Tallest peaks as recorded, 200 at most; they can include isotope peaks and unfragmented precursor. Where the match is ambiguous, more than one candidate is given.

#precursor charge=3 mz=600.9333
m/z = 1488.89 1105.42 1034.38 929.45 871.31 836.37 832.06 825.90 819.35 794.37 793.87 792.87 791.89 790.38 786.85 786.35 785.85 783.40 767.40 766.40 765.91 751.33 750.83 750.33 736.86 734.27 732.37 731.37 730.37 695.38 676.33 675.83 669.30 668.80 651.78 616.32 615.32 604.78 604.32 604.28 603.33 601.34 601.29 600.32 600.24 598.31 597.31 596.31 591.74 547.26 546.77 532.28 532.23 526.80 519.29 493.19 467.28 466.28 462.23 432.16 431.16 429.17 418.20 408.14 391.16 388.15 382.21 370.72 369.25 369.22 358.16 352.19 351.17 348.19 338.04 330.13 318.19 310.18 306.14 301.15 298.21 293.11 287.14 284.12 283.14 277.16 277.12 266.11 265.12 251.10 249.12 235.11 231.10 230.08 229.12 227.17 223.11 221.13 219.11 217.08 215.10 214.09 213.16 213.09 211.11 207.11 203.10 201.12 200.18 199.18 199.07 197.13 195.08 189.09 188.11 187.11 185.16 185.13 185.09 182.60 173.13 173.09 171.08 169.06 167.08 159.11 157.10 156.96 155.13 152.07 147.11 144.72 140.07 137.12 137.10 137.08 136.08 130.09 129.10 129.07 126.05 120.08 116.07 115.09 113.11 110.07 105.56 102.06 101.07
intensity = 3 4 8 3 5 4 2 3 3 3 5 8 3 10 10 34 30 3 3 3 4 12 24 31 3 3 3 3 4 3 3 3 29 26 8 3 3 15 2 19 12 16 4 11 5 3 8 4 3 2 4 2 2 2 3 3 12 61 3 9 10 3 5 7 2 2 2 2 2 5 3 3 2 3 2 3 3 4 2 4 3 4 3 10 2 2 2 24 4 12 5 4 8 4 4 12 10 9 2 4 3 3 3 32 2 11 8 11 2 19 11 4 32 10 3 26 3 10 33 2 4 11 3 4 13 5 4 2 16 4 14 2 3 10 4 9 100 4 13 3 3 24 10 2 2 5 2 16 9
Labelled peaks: 369.22 = y3 | 466.28 = y4 | 603.33 = y5 | 766.40 = y6 | 546.77 = y8^2+ | 604.28 = y9^2+ | 668.80 = y10^2+ | 750.33 = y11^2+ | 785.85 = y12^2+ | 836.37 = y13^2+ | 231.10 = b2 | 213.09 = b2-18 | 284.12 = b3-18 | 102.06 = a1 | 203.10 = a2 | 408.14 = internal-YED | 110.07 = immonium H | 136.08 = immonium Y | 137.08 = immonium Y isotope | 467.28 = y4 isotope | 547.26 = y8^2+ isotope | 604.78 = y9^2+ isotope | 669.30 = y10^2+ isotope | 750.83 = y11^2+ isotope | 751.33 = y11^2+ 2nd isotope | 786.35 = y12^2+ isotope | 786.85 = y12^2+ 2nd isotope
Candidate: [Acetyl]-STAYEDYYYHPPPR
Confidence in the match: confident, 99%
Alternatives: none
Modifications: acetylation on the N-terminus | Formula: C84H109N19O26 | Theoretical neutral mass: 1799.7791 Da | Precursor mass error: -0.6 ppm | Protein: Heterogeneous nuclear ribonucleoprotein R (HNRNPR, O43390) | Residues: 428-441 | Species: Homo sapiens | Precursor neutral mass: 1799.778 Da | Stretches of unproven order: P12-R14

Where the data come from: The sample comes from Homo sapiens. Sample conditions: material: cells; strain: 143B.TK- and its rho0 derivative (mixed); method: SILAC labelling, Q Exactive; silac mix: rho0 cells versus parental 143B.TK- cells; fraction: pH 8. Protease for the digest: trypsin. Ion dissociation was performed by HCD.